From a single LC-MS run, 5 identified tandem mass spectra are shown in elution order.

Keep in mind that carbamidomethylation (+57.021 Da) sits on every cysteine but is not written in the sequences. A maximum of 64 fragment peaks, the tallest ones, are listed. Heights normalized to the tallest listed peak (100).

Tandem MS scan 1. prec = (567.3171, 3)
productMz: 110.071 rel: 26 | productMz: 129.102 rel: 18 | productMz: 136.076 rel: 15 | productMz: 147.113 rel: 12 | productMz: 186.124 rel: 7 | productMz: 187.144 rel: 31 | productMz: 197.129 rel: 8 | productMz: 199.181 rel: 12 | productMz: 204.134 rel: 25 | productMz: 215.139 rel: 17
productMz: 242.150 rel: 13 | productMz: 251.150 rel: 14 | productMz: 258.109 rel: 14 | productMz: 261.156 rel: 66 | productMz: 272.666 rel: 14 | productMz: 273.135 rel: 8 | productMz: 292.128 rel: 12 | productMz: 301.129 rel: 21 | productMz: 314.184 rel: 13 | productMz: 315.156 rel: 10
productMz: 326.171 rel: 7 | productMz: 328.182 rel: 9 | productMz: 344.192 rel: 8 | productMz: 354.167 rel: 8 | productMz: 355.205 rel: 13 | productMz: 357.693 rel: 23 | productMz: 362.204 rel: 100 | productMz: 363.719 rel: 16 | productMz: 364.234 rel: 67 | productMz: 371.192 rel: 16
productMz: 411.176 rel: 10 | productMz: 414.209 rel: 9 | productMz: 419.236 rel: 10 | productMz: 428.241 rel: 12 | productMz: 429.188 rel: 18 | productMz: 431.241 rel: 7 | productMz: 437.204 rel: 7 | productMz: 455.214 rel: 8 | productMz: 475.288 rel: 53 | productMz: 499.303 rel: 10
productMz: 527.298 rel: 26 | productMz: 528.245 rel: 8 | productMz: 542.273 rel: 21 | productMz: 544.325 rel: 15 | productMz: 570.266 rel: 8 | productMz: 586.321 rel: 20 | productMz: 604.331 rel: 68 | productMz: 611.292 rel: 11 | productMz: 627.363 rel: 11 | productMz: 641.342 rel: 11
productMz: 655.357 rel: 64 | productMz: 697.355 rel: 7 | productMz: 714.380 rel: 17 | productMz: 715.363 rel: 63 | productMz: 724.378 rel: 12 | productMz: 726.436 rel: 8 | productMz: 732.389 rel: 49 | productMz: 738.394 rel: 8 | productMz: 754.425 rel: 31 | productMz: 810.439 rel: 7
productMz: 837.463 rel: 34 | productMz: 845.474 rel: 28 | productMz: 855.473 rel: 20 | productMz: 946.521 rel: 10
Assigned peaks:
* 147.113 = y1 +K
* 204.134 = y2 +G
* 261.156 = y3 +G
* 362.204 = y4 +T
* 475.288 = y5 +L
* 604.331 = y6 +E
* 732.389 = y7 +Q
* 845.474 = y8 +L
* 946.521 = y9 +T
* 364.234 = b3 +ILH
* 527.298 = b4 +Y
* 655.357 = b5 +Q
* 328.182 = b5 2+
* 754.425 = b6 +V
* 855.473 = b7 +T
* 428.241 = b7 2+
* 129.102 = y1-H2O
* 186.124 = y2-H2O
* 344.192 = y4-H2O
* 586.321 = y6-H2O
* 714.380 = y7-H2O
* 715.363 = y7-NH3
* 357.693 = y7-H2O 2+
* 837.463 = b7-H2O
* 419.236 = b7-H2O 2+
* 199.181 = a2
* 499.303 = a4
* 627.363 = a5
* 187.144 = internal-TL-CO
* 197.129 = internal-TL-H2O
* 215.139 = internal-TL
* 242.150 = internal-LQ
* 251.150 = internal-LH
* 258.109 = internal-QE
* 273.135 = internal-HY-CO
* 292.128 = internal-YQ
* 301.129 = internal-HY
* 371.192 = internal-LQE
* 429.188 = internal-HYQ
* 542.273 = internal-LHYQ
* 110.071 = immonium H
* 136.076 = immonium Y
Top candidate: ILHYQVTLQELTGGK
Estimated probability: 0.99

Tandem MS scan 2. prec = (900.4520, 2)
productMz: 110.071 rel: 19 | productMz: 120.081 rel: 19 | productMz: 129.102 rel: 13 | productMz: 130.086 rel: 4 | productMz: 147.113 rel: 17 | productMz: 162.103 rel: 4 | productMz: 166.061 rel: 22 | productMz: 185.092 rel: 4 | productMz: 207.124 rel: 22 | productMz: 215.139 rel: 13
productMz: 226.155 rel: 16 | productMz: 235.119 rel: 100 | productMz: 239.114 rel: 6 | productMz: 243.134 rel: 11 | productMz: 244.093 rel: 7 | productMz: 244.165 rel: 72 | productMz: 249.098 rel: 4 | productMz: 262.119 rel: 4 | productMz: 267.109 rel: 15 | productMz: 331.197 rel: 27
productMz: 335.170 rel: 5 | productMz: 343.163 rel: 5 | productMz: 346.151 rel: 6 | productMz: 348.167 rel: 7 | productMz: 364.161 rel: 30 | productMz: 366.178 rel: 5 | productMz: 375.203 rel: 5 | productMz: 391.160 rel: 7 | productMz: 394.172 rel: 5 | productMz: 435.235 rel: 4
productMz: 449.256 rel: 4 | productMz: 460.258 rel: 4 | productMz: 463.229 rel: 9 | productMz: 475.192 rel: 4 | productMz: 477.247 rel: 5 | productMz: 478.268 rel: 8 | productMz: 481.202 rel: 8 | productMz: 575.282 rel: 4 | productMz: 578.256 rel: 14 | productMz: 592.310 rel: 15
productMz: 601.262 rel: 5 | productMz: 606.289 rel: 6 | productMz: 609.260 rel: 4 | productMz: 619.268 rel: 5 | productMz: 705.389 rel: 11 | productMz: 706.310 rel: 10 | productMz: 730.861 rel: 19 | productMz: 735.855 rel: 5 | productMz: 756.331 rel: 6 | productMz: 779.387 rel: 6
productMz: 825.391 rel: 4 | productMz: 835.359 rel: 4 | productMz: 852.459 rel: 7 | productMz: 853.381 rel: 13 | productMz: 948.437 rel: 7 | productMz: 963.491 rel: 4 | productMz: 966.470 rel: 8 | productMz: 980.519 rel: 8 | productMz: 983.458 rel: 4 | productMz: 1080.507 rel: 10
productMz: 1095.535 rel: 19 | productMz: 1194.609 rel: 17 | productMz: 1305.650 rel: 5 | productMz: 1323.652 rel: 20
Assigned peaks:
* 147.113 = y1 +K
* 244.165 = y2 +P
* 331.197 = y3 +S
* 478.268 = y4 +F
* 592.310 = y5 +N
* 705.389 = y6 +L
* 852.459 = y7 +F
* 980.519 = y8 +Q
* 1095.535 = y9 +D
* 1194.609 = y10 +V
* 1323.652 = y11 +E
* 730.861 = y12 2+ +H
* 779.387 = y13 2+ +P
* 243.134 = b2 +LE
* 477.247 = b4 +PH
* 606.289 = b5 +E
* 948.437 = b8 +VDQ
* 129.102 = y1-H2O
* 130.086 = y1-NH3
* 226.155 = y2-H2O
* 460.258 = y4-H2O
* 575.282 = y5-NH3
* 963.491 = y8-NH3
* 1305.650 = y11-H2O
* 215.139 = a2
* 185.092 = internal-SP
* 207.124 = internal-PH-CO
* 235.119 = internal-PH
* 239.114 = internal-HE-CO
* 244.093 = internal-DQ
* 249.098 = internal-HE-H2O
* 262.119 = internal-NF
* 267.109 = internal-HE
* 343.163 = internal-VDQ
* 346.151 = internal-EPH-H2O
* 348.167 = internal-HEV-H2O
* 364.161 = internal-EPH
* 366.178 = internal-HEV
* 375.203 = internal-FLN
* 391.160 = internal-DQF
* 463.229 = internal-PHEV
* 481.202 = internal-HEVD
* 578.256 = internal-PHEVD
* 706.310 = internal-PHEVDQ
* 110.071 = immonium H
* 120.081 = immonium F
Top candidate: LEPHEVDQFLNFSPK
Estimated probability: 0.99

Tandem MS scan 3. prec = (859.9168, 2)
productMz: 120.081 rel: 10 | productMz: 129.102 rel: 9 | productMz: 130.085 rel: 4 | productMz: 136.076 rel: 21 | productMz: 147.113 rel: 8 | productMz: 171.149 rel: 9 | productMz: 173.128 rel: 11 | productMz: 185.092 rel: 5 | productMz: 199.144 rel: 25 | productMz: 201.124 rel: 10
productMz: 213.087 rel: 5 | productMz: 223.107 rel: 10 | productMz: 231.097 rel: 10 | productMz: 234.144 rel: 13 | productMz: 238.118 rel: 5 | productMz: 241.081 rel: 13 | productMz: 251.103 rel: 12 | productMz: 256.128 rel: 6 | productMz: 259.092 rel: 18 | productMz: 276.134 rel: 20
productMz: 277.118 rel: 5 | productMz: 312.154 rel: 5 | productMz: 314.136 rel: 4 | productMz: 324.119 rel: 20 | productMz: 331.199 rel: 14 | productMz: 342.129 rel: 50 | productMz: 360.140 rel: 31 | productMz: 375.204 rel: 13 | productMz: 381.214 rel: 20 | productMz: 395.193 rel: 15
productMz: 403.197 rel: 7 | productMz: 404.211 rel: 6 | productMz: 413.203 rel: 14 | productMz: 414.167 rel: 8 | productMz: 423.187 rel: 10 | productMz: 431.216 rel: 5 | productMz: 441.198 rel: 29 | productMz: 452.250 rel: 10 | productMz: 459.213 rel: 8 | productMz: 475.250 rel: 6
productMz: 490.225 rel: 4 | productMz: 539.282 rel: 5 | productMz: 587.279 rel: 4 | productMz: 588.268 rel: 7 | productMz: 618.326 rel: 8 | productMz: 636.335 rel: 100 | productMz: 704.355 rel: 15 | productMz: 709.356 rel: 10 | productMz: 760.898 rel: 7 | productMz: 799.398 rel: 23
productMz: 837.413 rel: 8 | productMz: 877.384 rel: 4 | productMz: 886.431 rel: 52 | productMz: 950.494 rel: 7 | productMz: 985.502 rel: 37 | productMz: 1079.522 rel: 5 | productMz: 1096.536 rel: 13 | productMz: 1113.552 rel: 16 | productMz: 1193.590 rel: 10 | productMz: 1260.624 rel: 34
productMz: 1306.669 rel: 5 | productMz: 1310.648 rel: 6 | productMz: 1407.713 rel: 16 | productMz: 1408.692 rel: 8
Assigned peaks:
* 147.113 = y1 +K
* 234.144 = y2 +S
* 381.214 = y3 +F
* 452.250 = y4 +A
* 539.282 = y5 +S
* 636.335 = y6 +P
* 799.398 = y7 +Y
* 886.431 = y8 +S
* 985.502 = y9 +V
* 1113.552 = y10 +Q
* 1260.624 = y11 +F
* 259.092 = b2 +EE
* 360.140 = b3 +T
* 459.213 = b4 +V
* 129.102 = y1-H2O
* 130.085 = y1-NH3
* 618.326 = y6-H2O
* 1096.536 = y10-NH3
* 241.081 = b2-H2O
* 342.129 = b3-H2O
* 441.198 = b4-H2O
* 588.268 = b5-H2O
* 231.097 = a2
* 431.216 = a4
* 173.128 = internal-TV-CO
* 185.092 = internal-PS
* 201.124 = internal-TV
* 223.107 = internal-SY-CO
* 238.118 = internal-PSA-H2O
* 251.103 = internal-SY
* 256.128 = internal-PSA
* 276.134 = internal-FQ
* 375.204 = internal-VFQ
* 403.197 = internal-PSAF
* 120.081 = immonium F
* 136.076 = immonium Y
Top candidate: EETVFQVSYPSAFSK
Estimated probability: 0.99

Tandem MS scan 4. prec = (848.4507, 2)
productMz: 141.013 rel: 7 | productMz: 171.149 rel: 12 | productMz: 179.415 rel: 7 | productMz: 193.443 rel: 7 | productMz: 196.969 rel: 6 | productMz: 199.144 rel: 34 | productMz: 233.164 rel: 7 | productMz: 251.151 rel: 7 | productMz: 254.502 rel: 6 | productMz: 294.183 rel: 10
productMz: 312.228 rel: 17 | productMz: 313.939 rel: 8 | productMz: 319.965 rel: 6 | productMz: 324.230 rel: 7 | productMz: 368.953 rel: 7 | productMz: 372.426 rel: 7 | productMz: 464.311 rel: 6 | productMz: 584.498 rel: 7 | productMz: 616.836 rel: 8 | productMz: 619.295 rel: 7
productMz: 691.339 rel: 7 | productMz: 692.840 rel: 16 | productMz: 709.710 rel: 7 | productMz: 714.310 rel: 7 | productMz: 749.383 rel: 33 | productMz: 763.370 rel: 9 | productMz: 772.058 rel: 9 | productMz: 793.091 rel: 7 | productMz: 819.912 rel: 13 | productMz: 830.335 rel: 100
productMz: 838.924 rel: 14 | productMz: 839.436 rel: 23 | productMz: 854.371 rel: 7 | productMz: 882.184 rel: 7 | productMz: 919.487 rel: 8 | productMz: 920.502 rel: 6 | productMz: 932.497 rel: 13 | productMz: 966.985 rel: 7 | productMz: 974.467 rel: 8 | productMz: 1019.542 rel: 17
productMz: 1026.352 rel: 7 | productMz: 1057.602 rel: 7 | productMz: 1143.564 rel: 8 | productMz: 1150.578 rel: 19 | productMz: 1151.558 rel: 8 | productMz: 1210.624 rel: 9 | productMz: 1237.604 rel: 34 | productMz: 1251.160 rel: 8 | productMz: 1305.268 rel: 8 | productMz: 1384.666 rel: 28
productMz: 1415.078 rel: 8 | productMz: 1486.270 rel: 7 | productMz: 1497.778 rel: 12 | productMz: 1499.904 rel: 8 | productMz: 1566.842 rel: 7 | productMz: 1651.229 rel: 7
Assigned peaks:
* 932.497 = y7
* 1019.542 = y8 +S
* 1150.578 = y9 +M
* 1237.604 = y10 +S
* 1384.666 = y11 +F
* 692.840 = y11 2+
* 1497.778 = y12 +L
* 749.383 = y12 2+
* 199.144 = b2 +VV
* 312.228 = b3 +L
* 171.149 = a2
* 839.436 = p-H2O 2+
Top candidate: VVLFSMSCVYILHK
Estimated probability: 0.90

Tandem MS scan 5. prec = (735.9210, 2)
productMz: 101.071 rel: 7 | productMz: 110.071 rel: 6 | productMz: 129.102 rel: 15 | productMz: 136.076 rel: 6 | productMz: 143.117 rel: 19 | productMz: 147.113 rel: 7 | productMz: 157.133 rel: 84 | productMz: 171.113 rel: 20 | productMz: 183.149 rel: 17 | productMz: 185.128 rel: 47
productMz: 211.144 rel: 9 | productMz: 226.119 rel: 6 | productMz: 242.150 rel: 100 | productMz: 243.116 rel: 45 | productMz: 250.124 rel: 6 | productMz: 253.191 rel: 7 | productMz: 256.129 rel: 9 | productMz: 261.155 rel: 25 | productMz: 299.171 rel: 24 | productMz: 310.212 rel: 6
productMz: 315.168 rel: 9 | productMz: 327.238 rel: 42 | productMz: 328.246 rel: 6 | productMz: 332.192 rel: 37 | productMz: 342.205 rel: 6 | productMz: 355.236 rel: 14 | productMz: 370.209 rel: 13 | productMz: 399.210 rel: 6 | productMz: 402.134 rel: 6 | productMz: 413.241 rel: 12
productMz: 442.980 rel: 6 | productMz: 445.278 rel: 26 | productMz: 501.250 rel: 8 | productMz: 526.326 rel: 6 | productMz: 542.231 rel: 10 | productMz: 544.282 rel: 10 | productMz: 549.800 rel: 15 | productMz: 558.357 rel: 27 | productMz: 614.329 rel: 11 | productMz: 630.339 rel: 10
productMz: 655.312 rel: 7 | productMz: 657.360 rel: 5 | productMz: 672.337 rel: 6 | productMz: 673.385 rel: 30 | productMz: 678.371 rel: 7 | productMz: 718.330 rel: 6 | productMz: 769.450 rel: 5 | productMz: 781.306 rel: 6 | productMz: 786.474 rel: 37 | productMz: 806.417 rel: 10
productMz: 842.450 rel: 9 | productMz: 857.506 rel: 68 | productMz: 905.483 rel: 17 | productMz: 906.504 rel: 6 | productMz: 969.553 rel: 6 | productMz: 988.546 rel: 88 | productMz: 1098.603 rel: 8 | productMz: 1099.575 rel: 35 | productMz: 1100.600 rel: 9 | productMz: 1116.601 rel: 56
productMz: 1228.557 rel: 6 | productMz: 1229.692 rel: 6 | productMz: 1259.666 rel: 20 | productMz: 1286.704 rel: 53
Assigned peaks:
* 147.113 = y1 +K
* 261.155 = y2 +N
* 332.192 = y3 +A
* 445.278 = y4 +L
* 558.357 = y5 +L
* 673.385 = y6 +D
* 786.474 = y7 +L
* 857.506 = y8 +A
* 988.546 = y9 +M
* 1116.601 = y10 +Q
* 1229.692 = y11 +L
* 1286.704 = y12 +G
* 185.128 = b2 +AI
* 242.150 = b3 +G
* 355.236 = b4 +L
* 614.329 = b6 +QM
* 129.102 = y1-H2O
* 315.168 = y3-NH3
* 769.450 = y7-NH3
* 1098.603 = y10-H2O
* 1099.575 = y10-NH3
* 549.800 = y10-H2O 2+
* 157.133 = a2
* 327.238 = a4
* 143.117 = internal-IG-CO
* 171.113 = internal-IG
* 299.171 = internal-GLQ
* 413.241 = internal-ALDL
* 101.071 = immonium Q
Top candidate: AIGLQMALDLLANK
Estimated probability: 0.99

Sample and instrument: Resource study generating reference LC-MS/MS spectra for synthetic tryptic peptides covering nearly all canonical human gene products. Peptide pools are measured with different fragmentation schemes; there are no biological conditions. Precursor fragmentation: HCD. No biological sample was used; the peptides were synthesised.